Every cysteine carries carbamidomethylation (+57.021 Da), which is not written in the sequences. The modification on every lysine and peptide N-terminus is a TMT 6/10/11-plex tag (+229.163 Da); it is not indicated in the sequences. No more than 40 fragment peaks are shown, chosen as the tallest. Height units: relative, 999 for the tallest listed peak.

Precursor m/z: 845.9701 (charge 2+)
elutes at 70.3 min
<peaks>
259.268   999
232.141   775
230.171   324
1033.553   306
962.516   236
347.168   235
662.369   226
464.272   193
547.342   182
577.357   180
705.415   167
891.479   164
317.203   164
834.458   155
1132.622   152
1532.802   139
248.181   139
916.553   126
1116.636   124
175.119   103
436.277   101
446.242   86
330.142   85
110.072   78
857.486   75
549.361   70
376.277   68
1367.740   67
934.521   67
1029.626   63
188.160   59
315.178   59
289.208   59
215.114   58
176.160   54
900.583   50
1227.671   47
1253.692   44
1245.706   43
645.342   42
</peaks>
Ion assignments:
y1: 175.119
y2-NH3: 215.114
intact tag: 230.171
y2: 232.141
a1: 289.208
b1: 317.203
y3-NH3: 330.142
y3: 347.168
a2: 436.277
b2: 464.272
a3: 549.361
b3: 577.357
b4: 705.415
b5: 834.458
y9: 857.486
b6: 891.479
a7: 934.521
b7: 962.516
b8: 1033.553
b9: 1132.622
y12: 1227.671
b10: 1245.706
ID: SFLQEGAAVIVN[Deamidated]GR
Assignment confidence: 99%
PTMs: deamidation on N12 | Molecular formula: C72[13C]4H124N19[15N]O23 | Precursor error: +0.2 ppm | Explained intensity: 59% | From protein: Uncharacterized oxidoreductase YvrD (yvrD, O34782) | Species: Bacillus subtilis | Measured neutral mass: 1689.926 Da

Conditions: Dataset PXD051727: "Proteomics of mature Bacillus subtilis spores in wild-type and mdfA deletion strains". The sample was taken from Bacillus subtilis PY79. The sample: strain: PY79; material: mature spores; extract: high pH reversed-phase peptide fraction; fraction: 4. Enzymatic digestion was performed using trypsin. The measurements were made on Orbitrap Fusion.